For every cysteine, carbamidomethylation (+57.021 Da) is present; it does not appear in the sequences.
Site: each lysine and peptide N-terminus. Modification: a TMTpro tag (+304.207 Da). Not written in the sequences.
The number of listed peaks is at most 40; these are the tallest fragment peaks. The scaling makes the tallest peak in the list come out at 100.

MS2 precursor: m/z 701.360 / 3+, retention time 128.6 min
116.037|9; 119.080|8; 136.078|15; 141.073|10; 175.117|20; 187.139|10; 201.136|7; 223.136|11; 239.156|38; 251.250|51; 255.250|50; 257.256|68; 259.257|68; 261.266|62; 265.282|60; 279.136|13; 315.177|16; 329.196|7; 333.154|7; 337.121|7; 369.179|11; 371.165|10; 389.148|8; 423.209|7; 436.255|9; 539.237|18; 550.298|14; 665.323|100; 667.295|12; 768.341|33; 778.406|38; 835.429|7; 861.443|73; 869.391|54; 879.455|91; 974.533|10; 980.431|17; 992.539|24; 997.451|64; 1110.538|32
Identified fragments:
665.323: b3
879.455: b5
861.443: b5-H2O
997.451: y8
869.391: y7
778.406: b4
768.341: y6
1110.538: y9
992.539: b6
175.117: y1
539.237: y4
980.431: y8-NH3
550.298: b2
667.295: y5
974.533: b6-H2O
436.255: b1
333.154: internal QGF
Leading candidate: MNDLTIIQTTQGFCR
Confidence in the match: near certain, 99%
Alternative assignments: -
Elemental formula: C83[13C]7H149N23[15N]2O28S2
Matched intensity: 53%
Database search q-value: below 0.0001
Observed mass: 2101.058 Da

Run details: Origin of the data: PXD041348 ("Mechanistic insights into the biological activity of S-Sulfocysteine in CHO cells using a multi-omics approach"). The sample comes from Cricetulus griseus. Sample details: run type: fraction series; strain: CHO-K1 GS; material: cells; extract: tryptic peptides, high pH reversed-phase fraction; fraction: fraction 3. Protease: trypsin. The instrument was timsTOF Pro.